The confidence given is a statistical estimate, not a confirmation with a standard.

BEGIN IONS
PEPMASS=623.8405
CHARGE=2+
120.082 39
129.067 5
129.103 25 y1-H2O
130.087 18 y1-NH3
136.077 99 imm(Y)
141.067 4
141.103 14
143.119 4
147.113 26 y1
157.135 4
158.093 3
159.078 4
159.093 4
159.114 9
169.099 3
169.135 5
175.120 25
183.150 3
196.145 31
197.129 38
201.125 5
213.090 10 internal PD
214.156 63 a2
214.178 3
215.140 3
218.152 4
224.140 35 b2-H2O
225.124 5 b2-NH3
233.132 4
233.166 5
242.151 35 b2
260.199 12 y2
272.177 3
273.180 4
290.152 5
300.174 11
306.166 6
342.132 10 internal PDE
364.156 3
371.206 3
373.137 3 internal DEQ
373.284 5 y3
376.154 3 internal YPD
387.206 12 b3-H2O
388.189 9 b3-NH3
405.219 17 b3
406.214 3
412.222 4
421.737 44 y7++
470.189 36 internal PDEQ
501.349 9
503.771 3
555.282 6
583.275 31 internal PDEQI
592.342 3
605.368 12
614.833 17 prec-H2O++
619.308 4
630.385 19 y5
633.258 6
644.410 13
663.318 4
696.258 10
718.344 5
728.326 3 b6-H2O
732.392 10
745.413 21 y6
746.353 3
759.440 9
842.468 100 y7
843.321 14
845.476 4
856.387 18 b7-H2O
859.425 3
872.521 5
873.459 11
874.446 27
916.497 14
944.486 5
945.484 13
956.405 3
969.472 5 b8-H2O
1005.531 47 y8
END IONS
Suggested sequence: QLYPDEQILK
Posterior probability: 0.99
Modifications: none
Chemical formula: C57H91N13O18
Calculated monoisotopic mass: 1245.6605 Da
Error: +4.8 ppm
Intensity explained: 61%
Bond coverage: 7 of 9
Source protein: Eukaryotic translation initiation factor 3 subunit E (TIF3E1, Q9C5Z3)
Observed mass: 1245.666 Da

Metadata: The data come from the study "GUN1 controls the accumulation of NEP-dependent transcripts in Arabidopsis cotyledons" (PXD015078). Taxon: Arabidopsis thaliana. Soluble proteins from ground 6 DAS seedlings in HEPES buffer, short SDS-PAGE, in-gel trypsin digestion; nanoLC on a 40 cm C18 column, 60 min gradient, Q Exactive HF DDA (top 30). Cleavage enzyme: trypsin.